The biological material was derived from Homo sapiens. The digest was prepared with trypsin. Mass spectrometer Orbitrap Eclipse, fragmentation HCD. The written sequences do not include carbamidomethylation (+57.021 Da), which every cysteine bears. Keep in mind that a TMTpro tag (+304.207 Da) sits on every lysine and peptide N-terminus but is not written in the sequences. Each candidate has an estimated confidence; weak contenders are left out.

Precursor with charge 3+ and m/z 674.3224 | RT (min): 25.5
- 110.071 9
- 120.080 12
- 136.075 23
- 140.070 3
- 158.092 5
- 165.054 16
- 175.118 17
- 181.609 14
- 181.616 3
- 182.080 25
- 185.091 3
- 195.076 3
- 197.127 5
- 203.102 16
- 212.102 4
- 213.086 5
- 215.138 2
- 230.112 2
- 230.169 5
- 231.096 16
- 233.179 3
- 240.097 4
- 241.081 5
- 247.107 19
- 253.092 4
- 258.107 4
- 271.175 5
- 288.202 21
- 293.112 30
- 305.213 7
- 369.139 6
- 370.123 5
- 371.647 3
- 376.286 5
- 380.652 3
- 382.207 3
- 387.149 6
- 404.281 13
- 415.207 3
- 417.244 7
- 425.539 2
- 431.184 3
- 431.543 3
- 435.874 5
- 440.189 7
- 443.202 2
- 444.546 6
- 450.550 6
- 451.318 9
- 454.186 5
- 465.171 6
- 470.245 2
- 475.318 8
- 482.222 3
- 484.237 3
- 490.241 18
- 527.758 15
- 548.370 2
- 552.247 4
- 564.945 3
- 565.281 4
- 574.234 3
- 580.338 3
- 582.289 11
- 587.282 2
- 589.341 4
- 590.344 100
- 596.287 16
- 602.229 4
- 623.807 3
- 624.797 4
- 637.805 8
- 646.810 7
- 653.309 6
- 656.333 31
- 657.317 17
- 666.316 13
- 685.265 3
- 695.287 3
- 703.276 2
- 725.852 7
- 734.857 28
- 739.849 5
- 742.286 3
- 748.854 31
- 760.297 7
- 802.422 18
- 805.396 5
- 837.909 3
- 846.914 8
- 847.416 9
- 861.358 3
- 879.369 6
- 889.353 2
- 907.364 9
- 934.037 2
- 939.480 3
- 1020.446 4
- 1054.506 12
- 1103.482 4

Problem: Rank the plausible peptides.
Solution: VADPDHDHTGFLTEY (prob. 0.99)

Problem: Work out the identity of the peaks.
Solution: y1 = 182.080 | b1 = 404.281 | b2 = 475.318 | b3 = 590.344 | b5 = 802.422 | b6 = 939.480 | b6^2 = 470.245 | b7 = 1054.506 | b7^2 = 527.758 | b8^2 = 596.287 | b9^2 = 646.810 | b11^2 = 748.854 | b12^2 = 805.396 | y2-H2O = 293.112 | b8-H2O^2 = 587.282 | b9-H2O^2 = 637.805 | b10-H2O^2 = 666.316 | b11-H2O^2 = 739.849 | b13-H2O^2 = 846.914 | a1 = 376.286 | int. DP-CO = 185.091 | int. LT-H2O = 197.127 | int. TE-CO = 203.102 | int. DP = 213.086 | int. LT = 215.138 | int. TE = 231.096 | int. DH = 253.092 | int. HTGF = 443.202 | int. DPDH = 465.171 | int. PDHDH = 602.229 | int. PDHDHT = 703.276 | Imm-H = 110.071 | Imm-F = 120.080 | Imm-Y = 136.075 | cleaved tag = 305.213 | b13-H2O^2+i = 847.416

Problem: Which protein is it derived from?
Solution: Mitogen-activated protein kinase 1 (MAPK1, P28482), residues 173 to 187.